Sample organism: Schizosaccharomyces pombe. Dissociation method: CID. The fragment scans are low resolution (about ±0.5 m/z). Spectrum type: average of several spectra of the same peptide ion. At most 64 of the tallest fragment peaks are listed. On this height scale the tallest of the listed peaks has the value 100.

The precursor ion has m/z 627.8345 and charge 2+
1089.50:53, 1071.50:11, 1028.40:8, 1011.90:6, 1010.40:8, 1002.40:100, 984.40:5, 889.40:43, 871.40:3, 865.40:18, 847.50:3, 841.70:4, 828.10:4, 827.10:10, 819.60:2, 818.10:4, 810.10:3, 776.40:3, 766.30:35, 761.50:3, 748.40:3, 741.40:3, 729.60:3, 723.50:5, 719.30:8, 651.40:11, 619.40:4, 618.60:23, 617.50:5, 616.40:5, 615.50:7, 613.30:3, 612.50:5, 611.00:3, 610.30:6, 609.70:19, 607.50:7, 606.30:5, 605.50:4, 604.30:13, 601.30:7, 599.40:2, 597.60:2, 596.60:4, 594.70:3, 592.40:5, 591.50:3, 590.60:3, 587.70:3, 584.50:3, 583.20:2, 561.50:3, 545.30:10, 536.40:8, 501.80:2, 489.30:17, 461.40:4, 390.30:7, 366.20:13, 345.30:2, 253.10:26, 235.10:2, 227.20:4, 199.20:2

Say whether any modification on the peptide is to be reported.
No modifications to list.

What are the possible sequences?
IIYVDDGILSF (secure, 99%)

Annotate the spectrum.
253.10 is y2 | 366.20 is y3 | 651.40 is y6 | 766.30 is y7 | 865.40 is y8 | 1028.40 is y9 | 227.20 is b2 | 390.30 is b3 | 489.30 is b4 | 604.30 is b5 | 719.30 is b6 | 776.40 is b7 | 889.40 is b8 | 1002.40 is b9 | 1089.50 is b10 | 235.10 is y2-H2O | 1010.40 is y9-H2O | 871.40 is b8-H2O | 1071.50 is b10-H2O | 199.20 is a2 | 618.60 is prec-H2O²⁺

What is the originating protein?
Pyruvate kinase (pyk1, Q10208), residues 149 to 159.

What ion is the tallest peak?
You are looking at b9 at m/z 1002.40, which corresponds to the first 9 residues (IIYVDDGIL), charge 1+.

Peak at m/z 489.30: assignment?
m/z 489.30 = b4; the first 4 residues (IIYV), charge 1+.

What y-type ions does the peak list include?
y2, y3, y6, y7, y8 and y9.